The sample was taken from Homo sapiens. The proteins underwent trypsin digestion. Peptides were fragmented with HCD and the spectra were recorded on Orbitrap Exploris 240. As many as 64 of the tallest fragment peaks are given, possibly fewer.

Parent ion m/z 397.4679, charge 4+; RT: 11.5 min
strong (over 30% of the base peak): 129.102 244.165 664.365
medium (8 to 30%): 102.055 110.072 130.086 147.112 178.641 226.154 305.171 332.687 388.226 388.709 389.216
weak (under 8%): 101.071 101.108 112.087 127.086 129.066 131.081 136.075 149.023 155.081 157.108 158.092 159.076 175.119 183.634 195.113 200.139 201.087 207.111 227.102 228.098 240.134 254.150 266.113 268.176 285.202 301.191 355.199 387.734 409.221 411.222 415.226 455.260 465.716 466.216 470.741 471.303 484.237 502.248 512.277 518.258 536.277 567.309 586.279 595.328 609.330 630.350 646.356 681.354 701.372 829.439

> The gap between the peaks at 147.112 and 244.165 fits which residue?
Observed difference: 97.053. Matching residue: proline (P). Residue mass: 97.053.

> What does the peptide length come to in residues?
15 residues.

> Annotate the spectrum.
{"y1 +K": 147.11, "y2 +P": 244.17, "y4 +EE": 502.25, "y5 +K": 630.35, "y6 +A": 701.37, "y8 +GA": 829.44, "y8++": 415.23, "b2 +RK": 285.20, "b4 +VS": 471.30, "y1-H2O": 129.10, "y1-NH3": 130.09, "y2-H2O": 226.15, "y3-H2O": 355.20, "y4-H2O": 484.24, "b2-NH3": 268.18, "b3-H2O++": 183.63, "b10-NH3++": 470.74, "imm. K": 101.11, "imm. E": 102.06, "imm. R-NH3": 112.09}

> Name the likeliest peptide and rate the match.
RKVSSAEGAAKEEPK
Confidence: high, 99%

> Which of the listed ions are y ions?
y1, y2, y4, y5, y6 and y8.